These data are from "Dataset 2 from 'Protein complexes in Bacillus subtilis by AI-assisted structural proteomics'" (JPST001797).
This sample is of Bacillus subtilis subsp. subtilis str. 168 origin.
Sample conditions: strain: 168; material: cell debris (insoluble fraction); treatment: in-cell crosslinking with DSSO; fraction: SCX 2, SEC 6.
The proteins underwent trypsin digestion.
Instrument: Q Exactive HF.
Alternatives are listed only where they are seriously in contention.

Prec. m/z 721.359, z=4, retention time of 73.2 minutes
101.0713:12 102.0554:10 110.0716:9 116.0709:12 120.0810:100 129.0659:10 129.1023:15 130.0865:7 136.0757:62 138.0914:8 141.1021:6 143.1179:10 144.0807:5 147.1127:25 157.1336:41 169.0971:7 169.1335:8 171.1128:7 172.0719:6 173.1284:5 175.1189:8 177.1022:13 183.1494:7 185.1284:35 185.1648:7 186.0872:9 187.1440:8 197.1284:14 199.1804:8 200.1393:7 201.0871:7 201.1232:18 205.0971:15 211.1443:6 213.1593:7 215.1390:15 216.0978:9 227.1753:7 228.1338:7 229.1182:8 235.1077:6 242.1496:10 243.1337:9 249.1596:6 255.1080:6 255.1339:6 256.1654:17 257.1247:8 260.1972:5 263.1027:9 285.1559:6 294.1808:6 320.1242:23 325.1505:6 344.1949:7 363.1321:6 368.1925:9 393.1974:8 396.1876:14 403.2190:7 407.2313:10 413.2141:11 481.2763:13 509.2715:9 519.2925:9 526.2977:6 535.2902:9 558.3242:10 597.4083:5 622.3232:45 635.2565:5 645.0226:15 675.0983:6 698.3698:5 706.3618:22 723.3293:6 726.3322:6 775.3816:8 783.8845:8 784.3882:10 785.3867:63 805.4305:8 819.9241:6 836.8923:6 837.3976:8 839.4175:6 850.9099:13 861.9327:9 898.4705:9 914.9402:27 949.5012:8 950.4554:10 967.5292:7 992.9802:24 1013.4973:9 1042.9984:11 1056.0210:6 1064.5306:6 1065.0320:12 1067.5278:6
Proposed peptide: GAGNLLGAQQHGFIDSVGFDLYSQM[Oxidation]LK - firm
Modified residues: oxidation on M25
Elemental formula: C128H196N34O40S
Intensity explained: 46%
From protein: Transcription-repair-coupling factor (mfd, P37474)
Protein positions: 977-1003
Taxon: Bacillus subtilis
Observed mass: 2881.407 Da
Annotated peaks: 101.0713 [a2], 110.0716 [H immonium], 120.0810 [F immonium], 129.0659 [b2], 129.1023 [y1-H2O], 130.0865 [y1-NH3], 136.0757 [Y immonium], 147.1127 [y1], 186.0872 [b3], 242.1496 [int. LGA], 257.1247 [int. GAQ], 260.1972 [y2], 285.1559 [int. GNL], 320.1242 [int. GFD], 363.1321 [int. SQM[Oxidation]], 393.1974 [y6²⁺], 396.1876 [b5-NH3], 407.2313 [y3], 413.2141 [b5], 509.2715 [b6-NH3], 526.2977 [b6], 535.2902 [y4], 558.3242 [y5-CH4SO], 622.3232 [y5], 783.8845 [b16²⁺], 784.3882 [b16²⁺ iso1], 785.3867 [y6], 861.9327 [b18²⁺], 898.4705 [y7], 949.5012 [y8-CH4SO], 992.9802 [b20²⁺], 1013.4973 [y8]